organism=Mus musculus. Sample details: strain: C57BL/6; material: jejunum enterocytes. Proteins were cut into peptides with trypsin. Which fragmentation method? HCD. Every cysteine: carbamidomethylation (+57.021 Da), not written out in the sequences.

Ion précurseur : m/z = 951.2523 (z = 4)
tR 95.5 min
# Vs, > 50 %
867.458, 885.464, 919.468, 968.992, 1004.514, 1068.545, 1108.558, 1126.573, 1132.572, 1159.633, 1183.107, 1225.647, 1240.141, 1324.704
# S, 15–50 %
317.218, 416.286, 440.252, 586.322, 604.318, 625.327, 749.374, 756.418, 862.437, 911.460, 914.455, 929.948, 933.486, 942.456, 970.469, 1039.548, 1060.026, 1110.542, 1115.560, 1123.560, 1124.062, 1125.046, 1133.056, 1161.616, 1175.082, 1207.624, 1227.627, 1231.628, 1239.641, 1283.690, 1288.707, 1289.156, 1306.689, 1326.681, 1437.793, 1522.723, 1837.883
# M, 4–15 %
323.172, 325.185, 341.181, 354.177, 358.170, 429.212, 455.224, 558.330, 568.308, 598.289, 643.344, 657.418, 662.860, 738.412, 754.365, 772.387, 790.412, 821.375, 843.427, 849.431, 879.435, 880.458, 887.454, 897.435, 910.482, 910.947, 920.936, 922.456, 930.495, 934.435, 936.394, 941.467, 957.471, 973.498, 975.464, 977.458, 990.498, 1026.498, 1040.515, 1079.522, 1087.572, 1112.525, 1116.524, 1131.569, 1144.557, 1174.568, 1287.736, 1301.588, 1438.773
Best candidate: IGTSGGIGLEPGSVVITQQAVNECFKPEFEQIVLGK
Confidence in the match: confident, 99%
PTMs: only the fixed ones; Molecular formula: C169H273N43O54S; Monoisotopic mass: 3800.9659 Da; Mass error: +3.7 ppm; Matched intensity: 65%; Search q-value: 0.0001; Measured neutral mass: 3800.980 Da; Stretches of unproven order: I1-I7, P11-G12, E23-F25, P27-E30, Q31-I32, L34-K36
Annotation:
317.22  y(3)
341.18  b(4)-18
358.17  internal-TQQ
416.29  y(4)
429.21  internal-TQQA
440.25  internal-PGSVV
455.22  b(6)-18
568.31  b(7)-18
586.32  b(7)
625.33  b(8)-18
643.34  b(8)
657.42  y(6)
738.41  b(9)-18
756.42  b(9)
862.44  y(14)^2
867.46  b(10)-18
885.46  b(10)
910.95  y(15)-17^2
919.47  y(15)^2
968.99  y(16)^2
1004.51  y(17)^2
1039.55  b(12)
1060.03  y(18)-17^2
1068.55  y(18)^2
1108.56  b(13)-18
1123.56  y(19)-18^2
1124.06  y(19)-17^2
1126.57  b(13)
1132.57  y(19)^2
1159.63  y(10)
1174.57  y(20)-17^2
1183.11  y(20)^2
1207.62  b(14)-18
1225.65  b(14)
1239.64  y(21)^2
1240.14  y(21)^2+i
1287.74  y(11)
1289.16  y(22)^2
1306.69  b(15)-18
1324.70  b(15)
1437.79  b(16)
1837.88  y(15)